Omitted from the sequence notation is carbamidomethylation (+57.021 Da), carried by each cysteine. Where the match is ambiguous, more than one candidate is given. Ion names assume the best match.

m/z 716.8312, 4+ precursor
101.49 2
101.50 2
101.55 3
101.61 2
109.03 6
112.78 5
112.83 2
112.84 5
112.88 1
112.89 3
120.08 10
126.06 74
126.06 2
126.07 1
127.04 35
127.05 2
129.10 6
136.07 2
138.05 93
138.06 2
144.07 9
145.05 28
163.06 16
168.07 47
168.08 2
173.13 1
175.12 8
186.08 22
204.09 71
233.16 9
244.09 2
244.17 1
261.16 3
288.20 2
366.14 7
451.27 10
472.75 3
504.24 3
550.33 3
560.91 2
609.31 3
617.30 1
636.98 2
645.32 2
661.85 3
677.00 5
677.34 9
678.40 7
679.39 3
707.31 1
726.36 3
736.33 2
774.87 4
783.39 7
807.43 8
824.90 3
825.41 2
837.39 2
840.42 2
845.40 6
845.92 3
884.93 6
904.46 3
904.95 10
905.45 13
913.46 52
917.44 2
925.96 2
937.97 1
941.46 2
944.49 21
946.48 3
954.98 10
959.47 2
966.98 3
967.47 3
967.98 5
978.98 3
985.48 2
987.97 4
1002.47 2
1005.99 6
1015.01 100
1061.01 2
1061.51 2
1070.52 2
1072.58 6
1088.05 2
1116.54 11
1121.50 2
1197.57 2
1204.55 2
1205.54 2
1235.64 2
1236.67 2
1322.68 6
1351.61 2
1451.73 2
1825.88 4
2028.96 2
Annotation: 175.12: y1, 288.20: y2, 451.27: y3, 550.33: y4, 678.40: y5, 807.43: y6, 944.49: y7, 472.75: y7^2, 1072.58: y8, 1235.64: y9, 1322.68: y10, 661.85: y10^2, 1451.73: y11, 726.36: y11^2, 783.39: y12^2, 261.16: b2, 504.24: b4, 774.87: y12-NH3^2, 736.33: b6-H2O, 1002.47: b8-NH3, 233.16: a2, 138.05: ox HexNAc fragment, 144.07: ox HexNAc fragment, 168.07: ox HexNAc-2H2O, 186.08: ox HexNAc-H2O, 204.09: ox HexNAc, 366.14: ox HexHexNAc, 609.31: Y0^3, 677.00: Y1^3, 913.46: Y0^2, 1015.01: Y1^2, 1088.05: Y1+Fuc^2, 1116.54: Y2^2, 1197.57: Y3^2, 244.09: internal NE, 120.08: immonium F, 136.07: immonium Y, 677.34: Y1^3+i
Peptide: FLN(HexNAc2Hex3Fuc1)ESYKHEQVYIR (0.90)
PTMs: an N-glycan of composition HexNAc2Hex3Fuc1 on N3
Molecular formula: C124H190N24O53
Calculated mass: 2863.2910 Da
Matched intensity: 63%
Cleavages seen: 12 of 13
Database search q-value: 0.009
Species: Homo sapiens
Precursor neutral mass: 2863.296 Da

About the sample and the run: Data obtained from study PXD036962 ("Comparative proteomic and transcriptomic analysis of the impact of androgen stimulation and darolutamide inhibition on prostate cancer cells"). Sample from Homo sapiens. Cleaved with trypsin. Peptides were fragmented with HCD and the spectra were recorded on Q Exactive Plus.